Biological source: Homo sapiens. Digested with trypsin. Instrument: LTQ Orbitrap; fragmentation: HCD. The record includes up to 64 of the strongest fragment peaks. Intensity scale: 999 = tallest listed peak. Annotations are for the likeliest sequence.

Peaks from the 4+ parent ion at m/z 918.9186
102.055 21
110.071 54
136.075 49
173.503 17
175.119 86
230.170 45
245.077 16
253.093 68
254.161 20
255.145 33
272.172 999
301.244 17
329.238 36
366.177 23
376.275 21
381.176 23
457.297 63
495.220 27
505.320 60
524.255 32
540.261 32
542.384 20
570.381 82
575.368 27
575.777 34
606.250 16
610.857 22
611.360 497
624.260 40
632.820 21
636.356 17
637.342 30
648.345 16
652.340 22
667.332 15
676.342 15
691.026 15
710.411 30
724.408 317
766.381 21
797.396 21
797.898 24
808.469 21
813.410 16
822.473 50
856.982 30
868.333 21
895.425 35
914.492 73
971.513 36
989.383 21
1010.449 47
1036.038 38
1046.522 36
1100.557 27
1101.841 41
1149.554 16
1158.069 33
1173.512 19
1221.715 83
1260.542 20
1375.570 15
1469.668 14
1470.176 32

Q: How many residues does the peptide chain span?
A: 29 residues long.

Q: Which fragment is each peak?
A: [(175.119, "y1"), (272.172, "y2"), (524.255, "y4"), (637.342, "y5"), (766.381, "y6"), (895.425, "y7"), (1010.449, "y8"), (1173.512, "y9"), (1260.542, "y10"), (1375.570, "y11"), (329.238, "b1"), (457.297, "b2"), (570.381, "b3"), (505.320, "b7++"), (1221.715, "b9"), (611.360, "b9++"), (724.408, "b11++"), (822.473, "b13++"), (1149.554, "b18++"), (254.161, "y2-H2O"), (255.145, "y2-NH3"), (856.982, "b14-H3PO4++"), (914.492, "b15-H3PO4++"), (971.513, "b16-H3PO4++"), (1036.038, "b17-H3PO4++"), (1100.557, "b18-H3PO4++"), (1158.069, "b19-H3PO4++"), (1469.668, "b24-H3PO4++"), (301.244, "a1"), (542.384, "a3"), (245.077, "int ED"), (253.093, "int HD"), (366.177, "int IHD"), (495.220, "int EIHD"), (652.340, "int PVSRPD"), (102.055, "imm. E"), (110.071, "imm. H"), (136.075, "imm. Y"), (230.170, "intact tag"), (1470.176, "b24-H3PO4++ iso1")]

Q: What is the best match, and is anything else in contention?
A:
1. (tmt)-VQIPVSRPDPEPVS(ph)DNEEDSYDEEIHDPR (very high)

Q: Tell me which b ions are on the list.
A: b1, b2, b3, b7, b9, b11, b13 and b18.

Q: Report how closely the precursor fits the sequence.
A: The m/z should be 918.9190 in theory, so the error is -0.4 ppm.

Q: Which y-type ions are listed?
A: y1, y2, y4, y5, y6, y7, y8, y9, y10 and y11.